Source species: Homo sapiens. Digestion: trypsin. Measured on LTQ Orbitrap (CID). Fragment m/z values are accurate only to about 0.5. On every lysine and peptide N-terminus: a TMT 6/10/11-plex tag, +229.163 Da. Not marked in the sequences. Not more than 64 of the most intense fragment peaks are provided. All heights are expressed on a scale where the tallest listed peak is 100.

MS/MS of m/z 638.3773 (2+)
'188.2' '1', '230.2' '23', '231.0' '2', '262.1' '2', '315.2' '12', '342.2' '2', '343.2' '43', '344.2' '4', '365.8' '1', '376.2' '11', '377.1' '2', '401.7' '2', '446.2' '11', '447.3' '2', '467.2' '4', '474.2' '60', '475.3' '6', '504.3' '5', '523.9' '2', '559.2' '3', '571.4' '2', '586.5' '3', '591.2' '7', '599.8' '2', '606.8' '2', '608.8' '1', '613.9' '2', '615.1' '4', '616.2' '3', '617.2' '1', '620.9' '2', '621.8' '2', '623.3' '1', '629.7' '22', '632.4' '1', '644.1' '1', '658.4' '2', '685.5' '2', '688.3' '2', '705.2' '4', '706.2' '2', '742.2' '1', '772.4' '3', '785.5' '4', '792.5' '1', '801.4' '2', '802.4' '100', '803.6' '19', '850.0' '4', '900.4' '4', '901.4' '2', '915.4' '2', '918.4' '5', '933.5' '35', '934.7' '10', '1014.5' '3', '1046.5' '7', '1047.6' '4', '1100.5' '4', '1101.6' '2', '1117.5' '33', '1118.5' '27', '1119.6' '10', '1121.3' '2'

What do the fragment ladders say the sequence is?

The 2+ precursor at m/z 638.3773 corresponds to a neutral mass of 1274.740 Da.

y ladder, starting at 19.018 for water plus a proton, read from the C-terminus:
y1 376.2: +357.2 = K(+229.16)
y2 504.3: +128.1 = Q
y3 591.2: +86.9 = S
y4 705.2: +114.0 = N
y5 802.4: +97.2 = P
y6 933.5: +131.1 = M
Final y -> MH+: 342.2 = L/I with the terminal +229.16

b fragments, read from the N-terminus, starting with one proton (1.007):
b1 343.2: +342.2 = L/I with the terminal +229.16
b2 474.2: +131.0 = M
b4 685.5: +211.3 = tentatively N + P, order unknown
b5 772.4: +86.9 = S
b6 900.4: +128.0 = Q
Step from the final b ion to the whole peptide (MH+ - H2O): 357.3 = K(+229.16)

The assignment is LMPNSQK, and calculation gives its mass as 1274.742 Da. Note that the steps do not separate L from I.

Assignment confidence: confident
Annotated peaks:
y5	802.4
b2	474.2
b1	343.2
y6	933.5
a1	315.2
y1	376.2
a2	446.2
y3	591.2
b2 13C	475.3
y2	504.3
b6	900.4
y6^2	467.2
y5-17	785.5
y4	705.2
b5	772.4
b4	685.5
y1 13C	377.1
y4-17	688.3
y5^2	401.7
b6 13C	901.4
y4 13C	706.2